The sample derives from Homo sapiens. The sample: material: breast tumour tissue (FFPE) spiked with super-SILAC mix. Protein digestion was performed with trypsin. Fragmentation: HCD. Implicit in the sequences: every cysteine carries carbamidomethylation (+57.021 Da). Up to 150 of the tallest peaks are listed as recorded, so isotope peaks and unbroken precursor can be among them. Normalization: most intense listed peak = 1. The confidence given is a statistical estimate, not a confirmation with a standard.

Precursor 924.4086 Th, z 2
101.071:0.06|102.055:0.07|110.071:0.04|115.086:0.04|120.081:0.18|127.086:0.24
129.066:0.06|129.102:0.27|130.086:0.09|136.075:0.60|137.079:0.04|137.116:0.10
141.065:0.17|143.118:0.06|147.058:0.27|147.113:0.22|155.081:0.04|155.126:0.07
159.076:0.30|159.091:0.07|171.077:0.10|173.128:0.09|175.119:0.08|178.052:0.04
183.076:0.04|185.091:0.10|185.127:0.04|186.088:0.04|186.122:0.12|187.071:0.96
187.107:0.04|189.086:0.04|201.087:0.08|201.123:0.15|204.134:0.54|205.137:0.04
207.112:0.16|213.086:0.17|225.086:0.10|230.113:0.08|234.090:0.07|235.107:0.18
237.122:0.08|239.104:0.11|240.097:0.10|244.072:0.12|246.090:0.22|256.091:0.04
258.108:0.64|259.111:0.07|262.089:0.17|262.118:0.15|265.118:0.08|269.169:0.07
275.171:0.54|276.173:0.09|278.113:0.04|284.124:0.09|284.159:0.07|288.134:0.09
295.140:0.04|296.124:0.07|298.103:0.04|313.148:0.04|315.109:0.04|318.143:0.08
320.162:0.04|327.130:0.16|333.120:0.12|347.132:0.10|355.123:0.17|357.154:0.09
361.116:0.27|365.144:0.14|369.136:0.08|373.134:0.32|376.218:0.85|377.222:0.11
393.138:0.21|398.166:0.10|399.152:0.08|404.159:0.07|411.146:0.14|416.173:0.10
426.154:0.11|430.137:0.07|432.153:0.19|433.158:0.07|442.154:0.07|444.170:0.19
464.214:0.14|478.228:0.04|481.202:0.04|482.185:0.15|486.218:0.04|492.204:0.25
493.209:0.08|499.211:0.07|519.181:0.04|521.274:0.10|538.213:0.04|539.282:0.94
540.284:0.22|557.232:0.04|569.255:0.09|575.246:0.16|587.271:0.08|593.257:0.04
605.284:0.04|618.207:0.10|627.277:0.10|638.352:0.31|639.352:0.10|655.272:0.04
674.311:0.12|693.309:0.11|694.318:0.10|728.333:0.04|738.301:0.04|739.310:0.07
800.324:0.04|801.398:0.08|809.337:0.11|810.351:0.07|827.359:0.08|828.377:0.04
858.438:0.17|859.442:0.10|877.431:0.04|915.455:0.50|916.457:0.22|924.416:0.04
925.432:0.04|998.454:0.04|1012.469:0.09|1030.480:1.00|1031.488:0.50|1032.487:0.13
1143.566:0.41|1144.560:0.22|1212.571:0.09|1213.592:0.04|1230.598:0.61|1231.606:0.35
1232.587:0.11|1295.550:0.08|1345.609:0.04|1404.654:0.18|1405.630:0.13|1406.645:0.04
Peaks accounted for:
147.11 y1 +K
204.13 y2 +G
275.17 y3 +A
376.22 y4 +T
539.28 y5 +Y
638.35 y6 +V
858.44 y8 +GY
915.46 y9 +G
1030.48 y10 +D
1143.57 y11 +L
1230.60 y12 +S
129.10 y1-18
130.09 y1-17
186.12 y2-18
187.11 y2-17
521.27 y5-18
1012.47 y10-18
800.32 b8-18
230.11 internal-TAG
258.11 internal-ADA
278.11 internal-GGY
320.16 internal-GYV
393.14 internal-DGGY
102.06 imm. E
136.08 imm. Y
137.08 imm. Y isotope
205.14 y2 isotope
259.11 internal-ADA isotope
276.17 y3 isotope
377.22 y4 isotope
540.28 y5 isotope
639.35 y6 isotope
859.44 y8 isotope
916.46 y9 isotope
1031.49 y10 isotope
1032.49 y10 2nd isotope
1144.56 y11 isotope
1231.61 y12 isotope
Top hit: [Carbamyl]-GEADAMSLDGGYVYTAGK 0.99
Modified residues: carbamylation on the N-terminus | Calculated mass: 1846.8043 Da | Error: -0.9 ppm | Bond coverage: 11 of 17 | Source protein: Lactotransferrin (LTF, P02788) | Position in protein: 406-423 | Organism: Homo sapiens | Order taken from the database: G1-M6, G11-Y12